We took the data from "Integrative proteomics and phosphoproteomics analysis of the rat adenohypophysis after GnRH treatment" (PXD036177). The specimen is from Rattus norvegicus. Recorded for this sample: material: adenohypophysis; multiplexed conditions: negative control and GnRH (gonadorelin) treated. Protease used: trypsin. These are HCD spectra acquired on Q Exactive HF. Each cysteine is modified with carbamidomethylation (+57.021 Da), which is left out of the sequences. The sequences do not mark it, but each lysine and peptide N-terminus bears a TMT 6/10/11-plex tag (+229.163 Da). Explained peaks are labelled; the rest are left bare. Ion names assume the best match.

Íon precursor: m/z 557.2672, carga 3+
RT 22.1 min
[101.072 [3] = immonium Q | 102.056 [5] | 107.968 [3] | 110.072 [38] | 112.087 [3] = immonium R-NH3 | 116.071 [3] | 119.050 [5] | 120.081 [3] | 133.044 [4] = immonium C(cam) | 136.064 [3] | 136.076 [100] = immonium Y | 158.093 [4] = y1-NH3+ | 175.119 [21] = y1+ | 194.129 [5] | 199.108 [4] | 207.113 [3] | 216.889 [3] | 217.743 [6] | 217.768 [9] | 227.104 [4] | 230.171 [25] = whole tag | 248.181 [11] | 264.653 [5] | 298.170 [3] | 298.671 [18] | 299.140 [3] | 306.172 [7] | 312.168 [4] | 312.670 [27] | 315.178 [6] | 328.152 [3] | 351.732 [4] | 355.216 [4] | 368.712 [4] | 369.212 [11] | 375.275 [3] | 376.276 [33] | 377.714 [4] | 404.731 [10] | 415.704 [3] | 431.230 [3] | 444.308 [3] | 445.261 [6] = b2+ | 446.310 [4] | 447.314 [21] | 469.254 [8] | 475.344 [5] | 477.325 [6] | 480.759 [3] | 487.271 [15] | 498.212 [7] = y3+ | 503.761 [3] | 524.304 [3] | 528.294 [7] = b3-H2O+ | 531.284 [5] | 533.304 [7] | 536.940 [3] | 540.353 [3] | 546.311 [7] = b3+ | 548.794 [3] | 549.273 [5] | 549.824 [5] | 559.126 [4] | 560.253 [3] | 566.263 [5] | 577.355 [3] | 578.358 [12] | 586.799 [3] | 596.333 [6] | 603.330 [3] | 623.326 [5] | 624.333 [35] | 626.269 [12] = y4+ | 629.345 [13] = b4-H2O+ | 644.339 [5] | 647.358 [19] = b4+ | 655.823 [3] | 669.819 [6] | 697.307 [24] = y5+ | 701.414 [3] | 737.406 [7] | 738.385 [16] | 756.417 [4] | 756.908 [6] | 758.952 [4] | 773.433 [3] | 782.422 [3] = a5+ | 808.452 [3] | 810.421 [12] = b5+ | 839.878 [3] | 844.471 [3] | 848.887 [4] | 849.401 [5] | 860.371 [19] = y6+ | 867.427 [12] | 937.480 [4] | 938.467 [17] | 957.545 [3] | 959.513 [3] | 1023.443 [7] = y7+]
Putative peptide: SQTTYYAQCYR
Probability correct: 99%
Mods: only the fixed ones
Elemental formula: C70[13C]4H109N18[15N]O23S
Precursor error: +1.7 ppm
Bond coverage: 8 of 10
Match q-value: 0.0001
Protein match: Endophilin-B2 (Sh3glb2, Q5PPJ9)
Measured neutral mass: 1668.780 Da
Residues the ladder does not order: S1-Q2, C9-Y10